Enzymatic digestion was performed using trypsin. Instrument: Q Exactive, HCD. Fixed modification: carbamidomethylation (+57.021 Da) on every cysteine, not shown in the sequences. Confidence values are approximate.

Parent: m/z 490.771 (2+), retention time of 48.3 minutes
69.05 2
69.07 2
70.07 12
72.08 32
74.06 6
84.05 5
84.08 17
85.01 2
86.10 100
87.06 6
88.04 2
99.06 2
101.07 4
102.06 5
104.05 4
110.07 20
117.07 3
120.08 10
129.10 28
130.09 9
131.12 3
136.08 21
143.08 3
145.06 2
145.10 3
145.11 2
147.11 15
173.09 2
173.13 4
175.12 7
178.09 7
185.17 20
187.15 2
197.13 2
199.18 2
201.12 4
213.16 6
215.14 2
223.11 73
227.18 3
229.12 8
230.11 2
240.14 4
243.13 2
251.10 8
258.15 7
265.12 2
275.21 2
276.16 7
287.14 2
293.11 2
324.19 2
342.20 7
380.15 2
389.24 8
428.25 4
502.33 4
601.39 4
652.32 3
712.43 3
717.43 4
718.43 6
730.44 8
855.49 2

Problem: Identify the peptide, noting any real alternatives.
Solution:
- SYEVLLEK [firm]

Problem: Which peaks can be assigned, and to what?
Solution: {"imm. L/I": 86.10, "a(2)": 223.11, "imm. V": 72.08, "y(1)-H2O": 129.10, "imm. Y": 136.08, "int VL-CO": 185.17, "imm. K-NH3": 84.08, "y(1)": 147.11, "y(1)-NH3": 130.09, "b(2)": 251.10, "y(3)": 389.24, "int EV": 229.12, "y(6)": 730.44, "y(2)-H2O": 258.15, "y(2)": 276.16, "int EVL": 342.20, "int VL": 213.16, "imm. E-H2O": 84.05, "imm. E": 102.06, "y(5)": 601.39, "y(4)": 502.33, "int EV-CO": 201.12, "int LL": 227.18, "y(6)-H2O": 712.43, "int EVL-H2O": 324.19, "int LE-CO": 215.14, "int LL-CO": 199.18, "int LE": 243.13, "int YE-CO": 265.12, "int YE": 293.11, "b(3)": 380.15}

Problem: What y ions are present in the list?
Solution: y1, y2, y3, y4, y5 and y6.

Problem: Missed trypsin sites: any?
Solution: None were missed.

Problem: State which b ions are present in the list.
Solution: b2 and b3.

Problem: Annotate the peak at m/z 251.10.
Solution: You are looking at b(2) at m/z 251.10, which corresponds to the first 2 residues (SY), charge 1+.